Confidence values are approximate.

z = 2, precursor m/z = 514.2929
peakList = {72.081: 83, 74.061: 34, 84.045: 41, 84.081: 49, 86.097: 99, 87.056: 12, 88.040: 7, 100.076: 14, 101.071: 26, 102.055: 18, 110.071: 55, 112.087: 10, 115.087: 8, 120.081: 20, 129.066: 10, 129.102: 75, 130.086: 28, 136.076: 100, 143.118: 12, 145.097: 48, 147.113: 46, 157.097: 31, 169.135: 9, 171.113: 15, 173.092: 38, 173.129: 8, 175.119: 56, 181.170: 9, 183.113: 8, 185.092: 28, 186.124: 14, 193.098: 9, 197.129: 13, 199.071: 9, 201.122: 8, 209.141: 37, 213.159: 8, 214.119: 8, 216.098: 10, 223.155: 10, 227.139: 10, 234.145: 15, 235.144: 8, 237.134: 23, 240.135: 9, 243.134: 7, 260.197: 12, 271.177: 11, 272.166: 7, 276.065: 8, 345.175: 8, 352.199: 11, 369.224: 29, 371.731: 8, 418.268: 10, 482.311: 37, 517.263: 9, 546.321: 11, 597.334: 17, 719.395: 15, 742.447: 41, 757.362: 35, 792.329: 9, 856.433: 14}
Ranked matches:
1. SPTPVQGLTK (secure, 98%)
Modifications: none
Chemical formula: C45H78N12O15
Calculated monoisotopic mass: 1026.5710 Da
Mass error: +0.3 ppm
Protein match: GAS2-like protein 2 (GAS2L2, Q8NHY3)
Stretches of unproven order: S1-P2, P4-V5, G7-T9
Fragment ions: 86.097 -> imm L/I; 72.081 -> imm V; 129.102 -> y1-H2O; 84.081 -> imm K-NH3; 147.113 -> y1; 84.045 -> imm Q-NH3; 742.447 -> y7; 74.061 -> imm T; 157.097 -> a2; 185.092 -> b2; 130.086 -> y1-NH3; 101.071 -> imm Q; 546.321 -> y5; 418.268 -> y4; 371.731 -> y7^2

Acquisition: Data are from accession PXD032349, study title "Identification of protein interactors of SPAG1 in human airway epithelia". The sample derives from Homo sapiens. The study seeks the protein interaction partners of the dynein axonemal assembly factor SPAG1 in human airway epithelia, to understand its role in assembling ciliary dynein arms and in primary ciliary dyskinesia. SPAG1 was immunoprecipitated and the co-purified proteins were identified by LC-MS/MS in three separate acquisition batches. Protein cleavage by trypsin. Acquisition: HCD on Q Exactive HF.